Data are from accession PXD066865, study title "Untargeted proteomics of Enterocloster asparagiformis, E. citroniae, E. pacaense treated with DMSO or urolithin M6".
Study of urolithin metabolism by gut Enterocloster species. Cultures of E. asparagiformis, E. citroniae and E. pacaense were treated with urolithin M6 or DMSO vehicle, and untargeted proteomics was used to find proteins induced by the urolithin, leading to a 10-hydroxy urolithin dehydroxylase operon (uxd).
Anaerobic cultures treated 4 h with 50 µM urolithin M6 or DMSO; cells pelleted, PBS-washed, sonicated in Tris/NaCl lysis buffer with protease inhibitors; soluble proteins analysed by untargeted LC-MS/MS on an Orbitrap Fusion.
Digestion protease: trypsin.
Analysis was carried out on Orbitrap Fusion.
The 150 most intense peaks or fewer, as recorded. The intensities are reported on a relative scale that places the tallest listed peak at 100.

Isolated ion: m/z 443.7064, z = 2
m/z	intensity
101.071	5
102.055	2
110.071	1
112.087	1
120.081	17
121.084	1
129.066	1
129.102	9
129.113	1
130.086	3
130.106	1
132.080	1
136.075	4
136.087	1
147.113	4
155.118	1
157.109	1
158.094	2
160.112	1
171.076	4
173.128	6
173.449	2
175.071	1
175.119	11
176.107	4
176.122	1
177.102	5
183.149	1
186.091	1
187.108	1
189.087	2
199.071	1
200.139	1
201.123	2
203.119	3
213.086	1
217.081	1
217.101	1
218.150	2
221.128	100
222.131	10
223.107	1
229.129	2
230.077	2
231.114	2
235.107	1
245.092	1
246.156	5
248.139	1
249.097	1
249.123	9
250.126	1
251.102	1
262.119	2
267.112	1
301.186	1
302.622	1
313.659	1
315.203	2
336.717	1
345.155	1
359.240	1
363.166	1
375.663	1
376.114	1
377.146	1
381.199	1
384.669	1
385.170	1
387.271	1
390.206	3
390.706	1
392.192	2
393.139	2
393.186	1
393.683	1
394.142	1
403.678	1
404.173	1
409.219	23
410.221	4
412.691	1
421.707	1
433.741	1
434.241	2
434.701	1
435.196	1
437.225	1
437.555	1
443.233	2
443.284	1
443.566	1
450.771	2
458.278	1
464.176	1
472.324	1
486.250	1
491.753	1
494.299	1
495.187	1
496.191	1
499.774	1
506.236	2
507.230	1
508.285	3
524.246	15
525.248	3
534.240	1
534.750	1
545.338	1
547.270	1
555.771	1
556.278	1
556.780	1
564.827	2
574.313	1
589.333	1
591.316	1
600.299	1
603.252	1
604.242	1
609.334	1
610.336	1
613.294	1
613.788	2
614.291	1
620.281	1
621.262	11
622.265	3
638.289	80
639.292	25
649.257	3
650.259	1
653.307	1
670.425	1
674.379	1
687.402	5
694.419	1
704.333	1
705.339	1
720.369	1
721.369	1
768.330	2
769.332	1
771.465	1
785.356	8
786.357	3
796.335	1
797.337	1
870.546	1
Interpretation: TFNDYAR (almost certain)
Formula: C39H55N11O13
Precursor error: +0.2 ppm
Explained intensity: 73%
Bond coverage: 6 of 6
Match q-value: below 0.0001
Residues the ladder does not order: none
Assignments:
112.087: imm. R-17
120.081: imm. F
121.084: imm. F iso1
129.113: imm. R
136.075: imm. Y
157.109: y1-18
158.094: y1-17
175.119: y1
176.122: y1 iso1
221.128: a2
222.131: a2 iso1
229.129: y2-17
230.077: int. ND
231.114: b2-18
235.107: int. YA
246.156: y2
249.123: b2
250.126: b2 iso1
262.119: int. FN
345.155: b3-18
363.166: b3
377.146: int. FND
384.669: y6-17^2
385.170: y6-17^2 iso1
392.192: y3-17
393.139: int. NDY
393.186: y6^2
394.142: int. NDY iso1
409.219: y3
410.221: y3 iso1
434.701: prec-18^2
435.196: prec-17^2
464.176: int. NDYA
506.236: y4-18
524.246: y4
525.248: y4 iso1
620.281: y5-18
621.262: y5-17
622.265: y5-17 iso1
638.289: y5
639.292: y5 iso1
768.330: y6-17
769.332: y6-17 iso1
785.356: y6
786.357: y6 iso1